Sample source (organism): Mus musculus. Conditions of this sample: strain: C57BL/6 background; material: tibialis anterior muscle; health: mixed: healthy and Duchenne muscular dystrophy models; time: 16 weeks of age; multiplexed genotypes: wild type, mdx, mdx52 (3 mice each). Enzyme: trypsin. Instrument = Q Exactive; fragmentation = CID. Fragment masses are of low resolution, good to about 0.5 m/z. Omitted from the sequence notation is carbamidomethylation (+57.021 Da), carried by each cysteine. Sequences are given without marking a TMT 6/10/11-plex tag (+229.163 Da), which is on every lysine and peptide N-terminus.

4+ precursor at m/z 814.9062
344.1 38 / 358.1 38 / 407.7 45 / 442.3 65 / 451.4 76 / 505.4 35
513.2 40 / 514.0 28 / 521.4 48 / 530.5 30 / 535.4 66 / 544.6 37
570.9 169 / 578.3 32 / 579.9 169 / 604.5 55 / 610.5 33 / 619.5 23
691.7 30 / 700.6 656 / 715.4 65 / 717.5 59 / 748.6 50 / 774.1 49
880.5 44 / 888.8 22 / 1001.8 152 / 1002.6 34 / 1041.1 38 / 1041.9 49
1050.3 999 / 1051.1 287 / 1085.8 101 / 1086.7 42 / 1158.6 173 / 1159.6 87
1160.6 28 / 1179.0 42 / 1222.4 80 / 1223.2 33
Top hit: TSCHVSWAPPENDGGSQVTHYIVEK, high
Error: -2.1 ppm
Cleavages seen: 12 of 24
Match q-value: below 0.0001
Protein's organism: Mus musculus
Observed mass: 3255.596 Da
Peak annotations:
407.7 b5++
451.4 b6++
505.4 y2+
570.9 b8-H2O++
578.3 b3+
579.9 b8++
604.5 y3+
700.6 y17+++
715.4 b4+
717.5 y4+
774.1 y12++
880.5 y5+
1001.8 y16++
1041.1 y17-H2O++
1050.3 y17++
1085.8 y18++
1158.6 b8+
1159.6 b8+ 13C
1222.4 y20++